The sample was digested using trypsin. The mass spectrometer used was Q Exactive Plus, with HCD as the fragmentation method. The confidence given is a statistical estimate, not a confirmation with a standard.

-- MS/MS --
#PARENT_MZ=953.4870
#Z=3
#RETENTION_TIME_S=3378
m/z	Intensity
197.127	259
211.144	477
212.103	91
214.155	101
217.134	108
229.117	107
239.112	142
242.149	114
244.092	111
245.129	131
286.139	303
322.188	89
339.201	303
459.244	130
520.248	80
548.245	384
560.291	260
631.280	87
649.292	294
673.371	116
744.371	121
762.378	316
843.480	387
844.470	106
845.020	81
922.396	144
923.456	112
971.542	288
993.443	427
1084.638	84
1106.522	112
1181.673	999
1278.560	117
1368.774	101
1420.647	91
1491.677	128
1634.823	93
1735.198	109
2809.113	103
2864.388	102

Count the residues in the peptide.
Peptide length = 26 residues.

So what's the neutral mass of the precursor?
Evaluating 3 × (m/z − 1.00728) gives 2857.439 Da.

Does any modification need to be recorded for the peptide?
The answer is yes: cyclisation to pyroglutamate on the N-terminus and carbamidomethylation on C8.

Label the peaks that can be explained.
a2 197.127
internal-PI 211.144
internal-IQ-28 214.155
internal-HT 239.112
internal-IQ 242.149
internal-GDA 244.092
internal-LGD 286.139
y2 322.188
internal-PIQ 339.201
y3 459.244
a5 520.248
b5 548.245
y4 560.291
b6-18 631.280
b6 649.292
y5 673.371
b7-18 744.371
b7 762.378
y7 843.480
b8 922.396
y8 971.542
b9 993.443
y9 1084.638
b10 1106.522
y10 1181.673
b12 1278.560
b14 1420.647
b15 1491.677

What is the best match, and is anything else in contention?
  [Gln->pyro-Glu]-QIEGHTIC[Carbamidomethyl]ALGDAAAWPIQGLITHFR [0.99]